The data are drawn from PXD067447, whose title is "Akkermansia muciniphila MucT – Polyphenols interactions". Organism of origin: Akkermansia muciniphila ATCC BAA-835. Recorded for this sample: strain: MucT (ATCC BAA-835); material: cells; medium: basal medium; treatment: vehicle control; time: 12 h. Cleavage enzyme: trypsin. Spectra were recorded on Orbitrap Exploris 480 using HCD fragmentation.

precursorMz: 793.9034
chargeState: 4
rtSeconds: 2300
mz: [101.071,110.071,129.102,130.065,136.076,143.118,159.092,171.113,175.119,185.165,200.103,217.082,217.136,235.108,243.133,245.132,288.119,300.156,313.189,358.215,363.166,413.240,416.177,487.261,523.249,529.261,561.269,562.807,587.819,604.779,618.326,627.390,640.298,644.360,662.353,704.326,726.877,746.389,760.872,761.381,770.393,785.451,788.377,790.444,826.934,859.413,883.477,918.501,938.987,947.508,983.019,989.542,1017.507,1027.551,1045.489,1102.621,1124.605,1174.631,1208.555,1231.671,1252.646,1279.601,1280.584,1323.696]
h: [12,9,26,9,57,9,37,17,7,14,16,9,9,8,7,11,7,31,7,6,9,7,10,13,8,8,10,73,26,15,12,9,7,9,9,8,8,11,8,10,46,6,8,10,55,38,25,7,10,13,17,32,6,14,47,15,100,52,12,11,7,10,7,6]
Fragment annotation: 1027.551 = y8; 1124.605 = y9 +P; 562.807 = y9^2+; 1252.646 = y10 +Q; 1323.696 = y11 +A; 662.353 = y11^2+; 726.877 = y12^2+ +E; 770.393 = y13^2+ +S; 826.934 = y14^2+ +I; 883.477 = y15^2+ +L; 947.508 = y16^2+ +Q; 983.019 = y17^2+ +A; 788.377 = b8; 859.413 = b9 +A; 1045.489 = b10 +W; 523.249 = b10^2+; 1208.555 = b11 +Y; 604.779 = b11^2+; 1279.601 = b12 +A; 640.298 = b12^2+; 704.326 = b13^2+ +Q; 760.872 = b14^2+ +L; 129.102 = y1-H2O; 618.326 = y10-NH3^2+; 761.381 = y13-H2O^2+; 938.987 = y16-NH3^2+; 143.118 = internal LG-CO; 171.113 = internal LG; 200.103 = internal AQ; 217.082 = internal SE; 235.108 = internal YA; 243.133 = internal EL; 288.119 = internal SEA; 313.189 = internal AQL; 363.166 = internal YAQ; 416.177 = internal SEAQ; 101.071 = imm(Q); 136.076 = imm(Y); 159.092 = imm(W)
Ranking:
- KLGSNNACAWYAQLISEAQPPQEQELRK [90%]
Mods: none
Elemental formula: C138H218N40O44S
Error: +2.3 ppm
Explained intensity: 70%
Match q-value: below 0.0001
From protein: Sel1 domain protein repeat-containing protein (Amuc_2163, B2UPU2)
Location: 316-343
Measured neutral mass: 3171.584 Da
Stretches of unproven order: K1-C8, P21-K28